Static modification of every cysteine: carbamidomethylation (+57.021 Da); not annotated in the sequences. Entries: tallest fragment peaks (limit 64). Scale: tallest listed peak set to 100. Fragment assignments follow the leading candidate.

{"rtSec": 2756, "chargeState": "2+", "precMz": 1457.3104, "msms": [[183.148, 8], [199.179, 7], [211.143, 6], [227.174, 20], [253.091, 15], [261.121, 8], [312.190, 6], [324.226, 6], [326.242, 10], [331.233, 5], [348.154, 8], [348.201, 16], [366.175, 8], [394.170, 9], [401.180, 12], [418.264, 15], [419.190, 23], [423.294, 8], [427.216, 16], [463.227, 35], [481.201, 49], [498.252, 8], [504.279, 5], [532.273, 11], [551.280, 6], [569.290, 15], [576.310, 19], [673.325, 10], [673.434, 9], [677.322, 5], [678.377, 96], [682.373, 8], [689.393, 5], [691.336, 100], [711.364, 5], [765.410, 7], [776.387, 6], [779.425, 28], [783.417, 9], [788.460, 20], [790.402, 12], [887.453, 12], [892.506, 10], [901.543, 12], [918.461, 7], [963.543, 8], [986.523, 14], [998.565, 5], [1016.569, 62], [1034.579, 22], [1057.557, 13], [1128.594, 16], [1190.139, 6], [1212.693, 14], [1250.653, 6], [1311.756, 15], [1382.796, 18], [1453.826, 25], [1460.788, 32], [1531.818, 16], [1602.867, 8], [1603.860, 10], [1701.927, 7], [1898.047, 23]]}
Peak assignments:
| m/z | ion |
|---|---|
| 331.23 | y3 +AIK |
| 418.26 | y4 +S |
| 678.38 | y6 +PY |
| 779.43 | y7 +T |
| 892.51 | y8 +L |
| 963.54 | y9 +A |
| 1034.58 | y10 +A |
| 1250.65 | y12 +TD |
| 1460.79 | y14 +PL |
| 1531.82 | y15 +A |
| 1602.87 | y16 +A |
| 1701.93 | y17 +V |
| 1898.05 | y19 +PV |
| 227.17 | b2 +LL |
| 326.24 | b3 +V |
| 423.29 | b4 +P |
| 673.43 | b6 +IH |
| 788.46 | b7 +D |
| 901.54 | b8 +L |
| 1016.57 | b9 +D |
| 1212.69 | b11 +PV |
| 1311.76 | b12 +V |
| 1382.80 | b13 +A |
| 1453.83 | b14 +A |
| 998.57 | b9-H2O |
| 199.18 | a2 |
| 183.15 | int(PI-CO) |
| 211.14 | int(PI) |
| 253.09 | int(HD) |
| 261.12 | int(PY) |
| 312.19 | int(PLT) |
| 348.15 | int(PYS) |
| 348.20 | int(PIH) |
| 366.18 | int(IHD) |
| 419.19 | int(PYSA) |
| 427.22 | int(PLTD) |
| 463.23 | int(PIHD) |
| 481.20 | int(HDLD) |
| 498.25 | int(PLTDA) |
| 532.27 | int(PYSAI) |
| 569.29 | int(PLTDAA) |
| 576.31 | int(PIHDL) |
| 691.34 | int(PIHDLD) |
| 1603.86 | y16+i |
Best hit: LLVPIHDLDPVVAAPLTDAALTPYSAIK, confident
Formula: C136H221N31O39
Error: -6.9 ppm
Explained intensity: 83%
Bonds covered: 19 of 27
Protein's organism: Flavobacterium johnsoniae
Neutral mass: 2912.606 Da

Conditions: The sample under study is from Flavobacterium johnsoniae UW101. Recorded for this sample: strain: UW101; material: soluble fraction; extract: SDS-PAGE gel bands, trypsin digest. The digesting enzyme was trypsin. Instrument used: Orbitrap Fusion Lumos.